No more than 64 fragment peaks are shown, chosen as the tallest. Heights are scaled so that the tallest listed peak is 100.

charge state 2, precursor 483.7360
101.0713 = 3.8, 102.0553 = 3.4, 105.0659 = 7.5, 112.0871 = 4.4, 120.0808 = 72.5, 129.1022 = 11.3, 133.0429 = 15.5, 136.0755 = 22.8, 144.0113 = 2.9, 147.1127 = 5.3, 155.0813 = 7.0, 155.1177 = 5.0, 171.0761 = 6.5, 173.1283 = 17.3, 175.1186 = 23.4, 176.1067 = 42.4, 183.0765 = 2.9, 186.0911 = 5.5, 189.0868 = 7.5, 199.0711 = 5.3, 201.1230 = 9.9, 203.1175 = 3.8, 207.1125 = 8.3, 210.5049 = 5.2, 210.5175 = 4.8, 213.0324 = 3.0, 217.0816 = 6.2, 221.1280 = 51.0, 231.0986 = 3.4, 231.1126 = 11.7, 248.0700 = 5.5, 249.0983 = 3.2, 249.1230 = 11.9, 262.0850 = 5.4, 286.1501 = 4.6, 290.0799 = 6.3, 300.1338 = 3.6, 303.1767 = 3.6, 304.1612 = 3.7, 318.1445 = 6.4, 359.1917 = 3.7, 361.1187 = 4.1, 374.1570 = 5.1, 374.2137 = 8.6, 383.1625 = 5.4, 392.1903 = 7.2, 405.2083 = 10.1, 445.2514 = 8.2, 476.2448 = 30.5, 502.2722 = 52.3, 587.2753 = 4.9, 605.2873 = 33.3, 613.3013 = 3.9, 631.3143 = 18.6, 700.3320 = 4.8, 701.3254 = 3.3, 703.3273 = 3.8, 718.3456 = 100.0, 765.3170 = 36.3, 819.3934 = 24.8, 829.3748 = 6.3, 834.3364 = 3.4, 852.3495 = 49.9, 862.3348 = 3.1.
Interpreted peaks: 175.1186 = y1, 303.1767 = y2, 374.2137 = y3, 445.2514 = y4, 502.2722 = y5, 631.3143 = y6, 718.3456 = y7, 819.3934 = y8, 249.1230 = b2, 286.1501 = y2-NH3, 613.3013 = y6-H2O, 700.3320 = y7-H2O, 701.3254 = y7-NH3, 231.1126 = b2-H2O, 318.1445 = b3-H2O, 221.1280 = a2, 171.0761 = int TS-H2O, 189.0868 = int TS, 199.0711 = int SE-H2O, 217.0816 = int SE, 101.0713 = imm. Q, 102.0553 = imm. E, 112.0871 = imm. R-NH3, 120.0808 = imm. F
Suggested sequence: FTSEGAAQR
Confidence: almost certain
Modified residues: none; Calculated monoisotopic mass: 965.4567 Da; Matched intensity: 52%; Bonds covered: 8 of 8; Precursor neutral mass: 965.457 Da; Residues the ladder does not order: none

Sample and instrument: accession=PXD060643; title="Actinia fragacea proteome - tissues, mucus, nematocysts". The sample under study is from Actinia fragacea. Experimental condition: material: nematocysts; extract: SDT buffer protein extract, trypsin digest. The proteins had been digested by trypsin. The instrument in this experiment was Q Exactive HF.